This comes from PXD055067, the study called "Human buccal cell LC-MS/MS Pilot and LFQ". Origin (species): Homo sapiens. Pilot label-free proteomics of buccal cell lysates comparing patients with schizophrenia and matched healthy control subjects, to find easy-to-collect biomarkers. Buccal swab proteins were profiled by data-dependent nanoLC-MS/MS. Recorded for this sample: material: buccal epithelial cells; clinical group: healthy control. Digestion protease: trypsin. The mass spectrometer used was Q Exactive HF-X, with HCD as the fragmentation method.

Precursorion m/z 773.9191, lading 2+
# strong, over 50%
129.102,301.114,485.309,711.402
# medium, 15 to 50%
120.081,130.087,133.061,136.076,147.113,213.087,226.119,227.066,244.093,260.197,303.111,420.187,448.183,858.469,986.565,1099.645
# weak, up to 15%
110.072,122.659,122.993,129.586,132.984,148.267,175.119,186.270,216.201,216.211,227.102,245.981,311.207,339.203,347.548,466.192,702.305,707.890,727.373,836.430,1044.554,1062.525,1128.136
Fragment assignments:
- 120.081: F immonium
- 129.102: y1-H2O
- 130.087: y1-NH3
- 147.113: y1
- 226.119: internal PGA
- 227.066: b2-NH3
- 227.102: internal PE
- 244.093: b2
- 260.197: y2
- 301.114: b3
- 339.203: internal PGAI
- 420.187: a4
- 448.183: b4
- 485.309: y5
- 707.890: y13-NH3++
- 711.402: y7
- 836.430: b7
- 858.469: y8
- 986.565: y9
- 1062.525: b9
- 1099.645: y10
Possible peptides:
- DQGFIKFPEPGAIK: very high, 99%
Modified residues: none
Monoisotopic mass: 1545.8191 Da
Intensity explained: 71%
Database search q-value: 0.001
Source protein: Small proline-rich protein 3 (SPRR3, Q9UBC9)
Position in protein: 119-132
Organism: Homo sapiens
Peptide ends: one end was not made by the enzyme
Residues the ladder does not order: D1-Q2, P8-E9, P10-A12